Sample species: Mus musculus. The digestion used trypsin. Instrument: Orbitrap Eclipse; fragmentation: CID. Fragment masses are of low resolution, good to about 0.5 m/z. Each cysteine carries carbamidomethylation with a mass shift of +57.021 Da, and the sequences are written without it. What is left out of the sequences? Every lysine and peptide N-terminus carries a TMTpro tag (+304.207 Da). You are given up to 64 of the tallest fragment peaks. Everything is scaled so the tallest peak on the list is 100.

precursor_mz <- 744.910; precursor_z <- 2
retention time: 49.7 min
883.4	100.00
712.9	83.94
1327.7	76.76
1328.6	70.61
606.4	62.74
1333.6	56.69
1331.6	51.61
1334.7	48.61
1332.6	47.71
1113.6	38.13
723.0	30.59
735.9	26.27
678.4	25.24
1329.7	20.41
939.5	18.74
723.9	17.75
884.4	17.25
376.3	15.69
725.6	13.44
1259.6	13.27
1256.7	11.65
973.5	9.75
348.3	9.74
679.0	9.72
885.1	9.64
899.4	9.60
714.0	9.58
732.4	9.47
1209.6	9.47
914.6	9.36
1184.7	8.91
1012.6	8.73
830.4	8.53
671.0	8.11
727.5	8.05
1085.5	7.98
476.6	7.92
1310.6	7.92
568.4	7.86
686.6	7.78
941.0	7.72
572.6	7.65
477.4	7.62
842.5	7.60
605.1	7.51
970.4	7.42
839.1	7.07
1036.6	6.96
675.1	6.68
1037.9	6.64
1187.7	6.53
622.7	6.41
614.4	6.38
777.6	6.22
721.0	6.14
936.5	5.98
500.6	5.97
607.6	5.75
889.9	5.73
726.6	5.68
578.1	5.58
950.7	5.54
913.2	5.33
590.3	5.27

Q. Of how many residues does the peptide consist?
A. The peptide is 11 residues long.

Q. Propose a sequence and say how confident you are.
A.
* ATEPPVWTGAR	0.95

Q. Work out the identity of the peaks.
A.
a1	348.3
b1	376.3
b2	477.4
y5	590.3
b3	606.4
precursor-H2O++	735.9
y8	883.4
y8 isotope	884.4
b6	899.4
y9	1012.6
b7	1085.5
y10	1113.6

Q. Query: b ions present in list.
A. b1, b2, b3, b6 and b7.

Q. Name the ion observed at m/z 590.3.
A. m/z 590.3 is due to y5, that is, the last 5 residues (WTGAR), charge 1+.